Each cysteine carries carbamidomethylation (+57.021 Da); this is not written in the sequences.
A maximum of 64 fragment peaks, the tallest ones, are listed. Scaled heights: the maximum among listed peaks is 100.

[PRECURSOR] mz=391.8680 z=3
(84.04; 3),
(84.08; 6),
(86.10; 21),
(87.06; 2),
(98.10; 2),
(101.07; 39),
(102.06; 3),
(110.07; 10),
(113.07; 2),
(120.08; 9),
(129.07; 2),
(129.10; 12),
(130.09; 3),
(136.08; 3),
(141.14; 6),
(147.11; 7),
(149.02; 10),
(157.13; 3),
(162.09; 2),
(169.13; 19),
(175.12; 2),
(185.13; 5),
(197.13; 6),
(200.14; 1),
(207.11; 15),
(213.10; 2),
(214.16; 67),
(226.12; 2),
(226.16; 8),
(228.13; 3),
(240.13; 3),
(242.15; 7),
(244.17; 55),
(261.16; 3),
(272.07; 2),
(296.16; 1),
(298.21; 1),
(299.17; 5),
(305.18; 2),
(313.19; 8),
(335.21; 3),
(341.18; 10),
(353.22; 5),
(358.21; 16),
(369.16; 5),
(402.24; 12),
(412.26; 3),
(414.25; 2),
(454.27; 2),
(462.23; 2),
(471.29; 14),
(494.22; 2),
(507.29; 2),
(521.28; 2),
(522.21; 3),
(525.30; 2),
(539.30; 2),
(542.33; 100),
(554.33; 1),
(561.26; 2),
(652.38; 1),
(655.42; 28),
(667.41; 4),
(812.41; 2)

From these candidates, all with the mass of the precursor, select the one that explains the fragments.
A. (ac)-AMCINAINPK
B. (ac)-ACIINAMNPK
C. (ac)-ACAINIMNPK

Choice A ((ac)-AMCINAINPK). Compare the matched b and y ions: 5 for A, 3 for B and 3 for C.

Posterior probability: 85%
Assigned peaks: 147.11 = y1 +K, 244.17 = y2 +P, 358.21 = y3 +N, 471.29 = y4 +I, 542.33 = y5 +A, 129.10 = y1-H2O, 130.09 = y1-NH3, 226.16 = y2-H2O, 341.18 = y3-NH3, 454.27 = y4-NH3, 525.30 = y5-NH3, 299.17 = internal INA, 412.26 = internal INAI, 84.08 = immonium K-NH3, 86.10 = immonium L/I, 87.06 = immonium N